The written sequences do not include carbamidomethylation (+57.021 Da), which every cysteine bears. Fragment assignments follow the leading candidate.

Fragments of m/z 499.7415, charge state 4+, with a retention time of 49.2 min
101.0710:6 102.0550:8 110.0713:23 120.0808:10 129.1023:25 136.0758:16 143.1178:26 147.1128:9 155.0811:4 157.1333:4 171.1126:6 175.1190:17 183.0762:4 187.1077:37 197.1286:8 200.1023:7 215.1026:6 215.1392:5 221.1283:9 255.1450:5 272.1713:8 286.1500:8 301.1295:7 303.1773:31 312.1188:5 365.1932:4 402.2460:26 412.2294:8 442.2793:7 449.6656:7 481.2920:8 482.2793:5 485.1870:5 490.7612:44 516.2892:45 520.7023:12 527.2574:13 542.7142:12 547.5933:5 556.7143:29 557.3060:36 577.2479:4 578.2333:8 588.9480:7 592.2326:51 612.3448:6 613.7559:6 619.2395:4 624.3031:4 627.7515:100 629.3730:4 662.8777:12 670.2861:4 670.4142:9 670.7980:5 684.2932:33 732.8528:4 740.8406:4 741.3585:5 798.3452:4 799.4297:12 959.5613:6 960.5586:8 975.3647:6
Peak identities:
y1 +R	175.1190
y2 +Q	303.1773
y3 +V	402.2460
y4 +N	516.2892
y5 +I	629.3730
b2 +DV	215.1026
b8	975.3647
b9 2+ +H	556.7143
b10 2+ +A	592.2326
b11 2+ +A	627.7515
b12 2+ +L	684.2932
b13 2+ +I	740.8406
y2-NH3	286.1500
y5-NH3	612.3448
y13-NH3 2+	732.8528
b11-NH3 2+	619.2395
a2	187.1077
int. YH	301.1295
Imm-Q	101.0710
Imm-E	102.0550
Imm-H	110.0713
Imm-Y	136.0758
Best hit: DVYHCNEGHAALINVQR - secure, 99%
Modified residues: only the fixed ones
Formula: C84H130N28O27S
Precursor mass error: -0.6 ppm
Intensity explained: 54%
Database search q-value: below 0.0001
Residues whose order the peaks leave open: D1-V2, Y3-G8

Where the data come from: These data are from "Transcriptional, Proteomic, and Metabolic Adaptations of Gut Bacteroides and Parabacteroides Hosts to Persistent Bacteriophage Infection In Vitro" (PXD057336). Proteins were proteolysed with trypsin. Instrument used: Orbitrap Exploris 480. Fragmentation used: HCD.